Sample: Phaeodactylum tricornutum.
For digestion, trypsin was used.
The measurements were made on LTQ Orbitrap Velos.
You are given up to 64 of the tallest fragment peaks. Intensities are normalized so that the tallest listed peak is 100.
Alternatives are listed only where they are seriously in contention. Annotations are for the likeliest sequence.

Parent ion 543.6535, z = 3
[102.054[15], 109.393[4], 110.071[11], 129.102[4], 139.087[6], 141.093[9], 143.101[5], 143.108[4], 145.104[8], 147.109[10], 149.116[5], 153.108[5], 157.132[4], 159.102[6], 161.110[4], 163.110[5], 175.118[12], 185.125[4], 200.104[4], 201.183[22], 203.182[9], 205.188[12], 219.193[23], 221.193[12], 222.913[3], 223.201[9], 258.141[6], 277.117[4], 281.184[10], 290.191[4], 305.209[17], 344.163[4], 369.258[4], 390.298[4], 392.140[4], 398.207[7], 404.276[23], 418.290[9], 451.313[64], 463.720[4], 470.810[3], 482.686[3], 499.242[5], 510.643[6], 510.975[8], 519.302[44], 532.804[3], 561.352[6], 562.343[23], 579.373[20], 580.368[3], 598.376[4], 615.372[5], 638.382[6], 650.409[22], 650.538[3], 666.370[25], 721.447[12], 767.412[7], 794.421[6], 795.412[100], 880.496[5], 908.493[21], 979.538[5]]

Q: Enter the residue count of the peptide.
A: The peptide has 9 residues.

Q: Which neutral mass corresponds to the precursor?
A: Result 1627.939 Da; calc: (m/z − 1.00728) × 3.

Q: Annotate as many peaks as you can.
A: y1 = 451.313, y2 = 579.373, y2++ = 290.191, y3 = 650.409, y4 = 721.447, b1 = 404.276, b2 = 519.302, b3 = 666.370, b4 = 795.412, b5 = 908.493, b6 = 979.538, y2-NH3 = 562.343, a3 = 638.382, a4 = 767.412, a5 = 880.496, int(LA-CO) = 157.132, int(LA) = 185.125, int(FE) = 277.117, int(DFE) = 392.140, imm E = 102.054, tag ion = 305.209

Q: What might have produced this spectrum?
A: [+304.2054]-VDFELAAQK[+304.2054], probability 99%

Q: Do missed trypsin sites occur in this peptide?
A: No, none.